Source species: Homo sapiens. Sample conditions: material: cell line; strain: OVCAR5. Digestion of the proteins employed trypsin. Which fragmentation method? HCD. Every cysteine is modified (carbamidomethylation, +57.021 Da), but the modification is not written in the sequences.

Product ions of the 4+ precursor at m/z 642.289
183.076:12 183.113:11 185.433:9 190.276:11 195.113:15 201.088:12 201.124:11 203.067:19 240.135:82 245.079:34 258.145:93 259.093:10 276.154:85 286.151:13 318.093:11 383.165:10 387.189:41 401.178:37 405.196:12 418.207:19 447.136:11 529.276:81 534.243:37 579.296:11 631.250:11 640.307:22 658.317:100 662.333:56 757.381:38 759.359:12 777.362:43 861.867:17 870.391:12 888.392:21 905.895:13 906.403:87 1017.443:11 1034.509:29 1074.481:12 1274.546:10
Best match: ERDKEVSDDEAEEKEDKEEEK, probability 99%
PTMs: none
Calculated monoisotopic mass: 2565.1202 Da
Share of listed intensity explained: 82%
Precursor neutral mass: 2565.127 Da
Assignments:
* 276.154 = y2
* 405.196 = y3
* 534.243 = y4
* 662.333 = y5
* 777.362 = y6
* 906.403 = y7
* 1034.509 = y8
* 861.867 = y14 2+
* 286.151 = b2
* 401.178 = b3
* 529.276 = b4
* 658.317 = b5
* 757.381 = b6
* 1074.481 = b9
* 1274.546 = b11
* 258.145 = y2-H2O
* 387.189 = y3-H2O
* 759.359 = y6-H2O
* 888.392 = y7-H2O
* 383.165 = b3-H2O
* 640.307 = b5-H2O
* 183.076 = int. EA-H2O
* 201.088 = int. EA
* 203.067 = int. SD
* 245.079 = int. DE
* 259.093 = int. EE
* 318.093 = int. SDD
* 447.136 = int. SDDE